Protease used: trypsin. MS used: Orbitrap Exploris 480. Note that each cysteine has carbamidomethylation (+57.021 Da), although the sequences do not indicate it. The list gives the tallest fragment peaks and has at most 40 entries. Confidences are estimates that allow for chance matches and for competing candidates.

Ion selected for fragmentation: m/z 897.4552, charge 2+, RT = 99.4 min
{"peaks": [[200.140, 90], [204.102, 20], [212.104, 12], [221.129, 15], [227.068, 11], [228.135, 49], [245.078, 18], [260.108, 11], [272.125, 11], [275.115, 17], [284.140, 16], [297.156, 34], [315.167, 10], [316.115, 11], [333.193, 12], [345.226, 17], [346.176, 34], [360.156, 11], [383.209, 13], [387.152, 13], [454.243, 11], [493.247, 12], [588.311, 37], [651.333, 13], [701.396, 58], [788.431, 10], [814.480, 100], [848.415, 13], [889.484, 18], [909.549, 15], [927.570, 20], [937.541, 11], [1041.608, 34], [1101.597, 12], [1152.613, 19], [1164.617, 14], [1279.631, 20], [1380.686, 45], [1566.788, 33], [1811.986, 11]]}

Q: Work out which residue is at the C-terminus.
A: That is lysine (K).

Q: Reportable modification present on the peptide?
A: No, nothing to report.

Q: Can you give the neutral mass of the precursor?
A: M = (m/z − 1.00728) × 2 = 1792.896 Da.

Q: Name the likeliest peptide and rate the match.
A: NISVTDFQTLDNLWK (prob. 0.99)

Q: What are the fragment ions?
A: 333.193 is y2; 788.431 is y6; 889.484 is y7; 1164.617 is y9; 1279.631 is y10; 1380.686 is y11; 1566.788 is y13; 228.135 is b2; 315.167 is b3; 297.156 is b3-18; 200.140 is a2

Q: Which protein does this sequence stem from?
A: GUN4-like domain-containing protein (CHLRE_05g246800v5, A8I5N5), residues 143 to 157.